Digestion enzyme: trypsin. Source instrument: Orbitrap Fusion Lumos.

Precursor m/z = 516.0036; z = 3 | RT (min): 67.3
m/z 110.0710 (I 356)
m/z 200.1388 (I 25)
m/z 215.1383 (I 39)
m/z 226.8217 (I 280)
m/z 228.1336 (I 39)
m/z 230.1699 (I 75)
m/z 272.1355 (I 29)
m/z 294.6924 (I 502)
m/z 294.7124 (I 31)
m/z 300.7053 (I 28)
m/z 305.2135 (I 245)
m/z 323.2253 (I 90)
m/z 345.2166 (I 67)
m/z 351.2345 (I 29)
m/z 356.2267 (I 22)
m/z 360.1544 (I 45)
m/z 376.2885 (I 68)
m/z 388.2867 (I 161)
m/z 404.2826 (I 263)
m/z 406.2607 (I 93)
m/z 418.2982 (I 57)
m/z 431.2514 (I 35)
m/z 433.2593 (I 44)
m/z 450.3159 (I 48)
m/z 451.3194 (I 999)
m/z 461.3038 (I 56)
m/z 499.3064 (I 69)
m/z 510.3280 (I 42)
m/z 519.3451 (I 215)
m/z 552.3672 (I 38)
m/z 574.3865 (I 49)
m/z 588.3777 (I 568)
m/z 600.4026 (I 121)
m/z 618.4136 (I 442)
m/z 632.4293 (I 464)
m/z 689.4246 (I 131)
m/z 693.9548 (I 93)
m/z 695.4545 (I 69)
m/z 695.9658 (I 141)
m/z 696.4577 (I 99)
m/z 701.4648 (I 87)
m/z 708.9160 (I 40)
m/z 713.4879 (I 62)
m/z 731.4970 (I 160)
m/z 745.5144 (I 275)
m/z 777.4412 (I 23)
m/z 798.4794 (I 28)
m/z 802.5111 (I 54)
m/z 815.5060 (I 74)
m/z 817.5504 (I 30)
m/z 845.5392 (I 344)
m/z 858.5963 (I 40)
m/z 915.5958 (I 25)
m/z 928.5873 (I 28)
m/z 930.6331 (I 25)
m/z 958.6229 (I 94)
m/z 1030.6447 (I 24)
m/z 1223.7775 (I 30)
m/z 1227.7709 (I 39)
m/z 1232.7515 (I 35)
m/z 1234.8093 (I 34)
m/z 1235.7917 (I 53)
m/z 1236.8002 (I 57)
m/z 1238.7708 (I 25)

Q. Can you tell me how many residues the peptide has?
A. The peptide is 8 residues long.

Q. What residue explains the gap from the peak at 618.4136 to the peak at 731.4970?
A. Spacing 113.0834 -> leucine or isoleucine (L/I), residue mass 113.0841.

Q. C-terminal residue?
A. Residue: lysine (K).

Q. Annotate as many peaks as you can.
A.
m/z 451.3194: y(1) +K[TMTpro]
m/z 588.3777: y(2) +H
m/z 294.6924: y(2)^2+
m/z 701.4648: y(3) +I
m/z 351.2345: y(3)^2+
m/z 815.5060: y(4) +N
m/z 928.5873: y(5) +I
m/z 404.2826: b(1) +[TMTpro]-V
m/z 618.4136: b(3) +LT
m/z 731.4970: b(4) +I
m/z 845.5392: b(5) +N
m/z 958.6229: b(6) +I
m/z 798.4794: y(4)-NH3
m/z 600.4026: b(3)-H2O
m/z 713.4879: b(4)-H2O
m/z 376.2885: a(1)
m/z 817.5504: a(5)
m/z 930.6331: a(6)
m/z 510.3280: prec-NH3^3+
m/z 200.1388: internal-IN-CO
m/z 215.1383: internal-LT
m/z 228.1336: internal-IN
m/z 110.0710: imm(H)
m/z 305.2135: whole tag

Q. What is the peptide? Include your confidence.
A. [TMTpro]-VLTINIHK[TMTpro]
Estimated confidence: 0.99

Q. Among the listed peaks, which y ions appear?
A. y1, y2, y3, y4 and y5.

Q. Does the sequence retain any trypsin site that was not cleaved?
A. Count: 0.

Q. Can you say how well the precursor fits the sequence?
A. The expected m/z is 516.0039, making the error -0.6 ppm.